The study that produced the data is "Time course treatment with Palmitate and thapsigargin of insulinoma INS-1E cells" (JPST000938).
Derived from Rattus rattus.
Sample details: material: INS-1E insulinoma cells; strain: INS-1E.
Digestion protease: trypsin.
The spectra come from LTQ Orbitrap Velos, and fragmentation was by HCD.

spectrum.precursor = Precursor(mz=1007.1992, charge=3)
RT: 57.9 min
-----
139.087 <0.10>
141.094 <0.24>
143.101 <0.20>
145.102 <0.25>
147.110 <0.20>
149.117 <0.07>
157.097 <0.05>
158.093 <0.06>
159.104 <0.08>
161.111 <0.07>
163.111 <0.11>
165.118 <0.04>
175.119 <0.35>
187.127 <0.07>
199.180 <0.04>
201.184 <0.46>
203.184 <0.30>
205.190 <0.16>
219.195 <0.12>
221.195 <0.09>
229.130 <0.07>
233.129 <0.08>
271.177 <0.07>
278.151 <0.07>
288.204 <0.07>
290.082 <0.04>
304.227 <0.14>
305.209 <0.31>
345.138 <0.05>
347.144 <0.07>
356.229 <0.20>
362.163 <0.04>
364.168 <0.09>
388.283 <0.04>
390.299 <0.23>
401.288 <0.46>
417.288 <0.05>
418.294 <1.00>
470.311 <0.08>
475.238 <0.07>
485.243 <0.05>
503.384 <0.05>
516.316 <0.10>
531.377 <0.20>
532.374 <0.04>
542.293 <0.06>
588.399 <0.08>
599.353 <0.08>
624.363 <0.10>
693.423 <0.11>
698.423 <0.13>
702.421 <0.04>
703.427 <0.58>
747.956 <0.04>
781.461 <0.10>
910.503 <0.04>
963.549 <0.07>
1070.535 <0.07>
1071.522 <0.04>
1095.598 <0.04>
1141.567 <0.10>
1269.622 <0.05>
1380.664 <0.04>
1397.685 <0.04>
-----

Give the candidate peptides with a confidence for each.
[iTRAQ8plex]-IIGDPYK[iTRAQ8plex]VQQAC[Carbamidomethyl]EM[Oxidation]VM[Oxidation]DILR [secure]

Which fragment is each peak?
175.119  y1 +R
288.204  y2 +L
401.288  y3 +I
516.316  y4 +D
418.294  b1 +[iTRAQ8plex]-I
531.377  b2 +I
588.399  b3 +G
703.427  b4 +D
963.549  b6 +PY
698.423  b7++ +K[iTRAQ8plex]
747.956  b8++ +V
158.093  y1-NH3
271.177  y2-NH3
599.353  y5-CH4SO
390.299  a1
503.384  a2
290.082  internal-C[Carbamidomethyl]E
532.374  internal-K[iTRAQ8plex]V
693.423  internal-PYK[iTRAQ8plex]
305.209  intact tag